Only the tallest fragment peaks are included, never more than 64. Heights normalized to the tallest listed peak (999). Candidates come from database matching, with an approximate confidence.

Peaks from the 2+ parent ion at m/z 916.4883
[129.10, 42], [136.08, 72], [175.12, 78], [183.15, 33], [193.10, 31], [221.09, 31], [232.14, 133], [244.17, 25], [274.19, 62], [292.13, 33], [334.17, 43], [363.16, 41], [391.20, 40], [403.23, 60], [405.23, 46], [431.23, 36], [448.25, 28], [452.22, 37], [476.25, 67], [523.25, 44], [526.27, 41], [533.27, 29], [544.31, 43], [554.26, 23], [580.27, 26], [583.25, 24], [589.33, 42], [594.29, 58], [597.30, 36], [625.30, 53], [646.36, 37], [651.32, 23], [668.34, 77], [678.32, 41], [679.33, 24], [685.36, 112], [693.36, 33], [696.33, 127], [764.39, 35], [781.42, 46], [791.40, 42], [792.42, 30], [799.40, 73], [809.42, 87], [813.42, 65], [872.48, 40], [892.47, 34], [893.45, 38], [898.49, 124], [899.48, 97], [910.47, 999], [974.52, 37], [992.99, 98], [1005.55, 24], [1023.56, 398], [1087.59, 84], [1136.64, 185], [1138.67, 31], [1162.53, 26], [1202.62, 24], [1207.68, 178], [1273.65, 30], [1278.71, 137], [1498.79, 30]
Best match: GYLGYAAILPGAPLGADGR
Confidence in the match: 0.99
Modifications: none | Formula: C84H130N22O24 | Calculated mass: 1830.9628 Da | Intensity explained: 68% | Protein match: Cuticle protein 18.7-like (100119528, A0A7M7G2G3) | Species: Nasonia vitripennis | Precursor neutral mass: 1830.962 Da | Residues the ladder does not order: G1-Y2, G11-A12, P13-D17
Assigned peaks:
136.08 Imm-Y
175.12 y1
193.10 a2
221.09 b2
232.14 y2
292.13 int GYA
334.17 b3
363.16 int GYAA
391.20 b4
526.27 a5
554.26 b5
597.30 a6
625.30 b6
668.34 y7-NH3
678.32 b7-H2O
685.36 y7
696.33 b7
781.42 a8
791.40 b8-H2O
809.42 b8
813.42 y9
892.47 y10-H2O
893.45 y10-NH3
910.47 y10
1005.55 y11-H2O
1023.56 y11
1136.64 y12
1207.68 y13
1278.71 y14
1498.79 y16

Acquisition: The sample derives from Nasonia vitripennis. The peptides result from digestion with trypsin. Acquired on Q Exactive HF.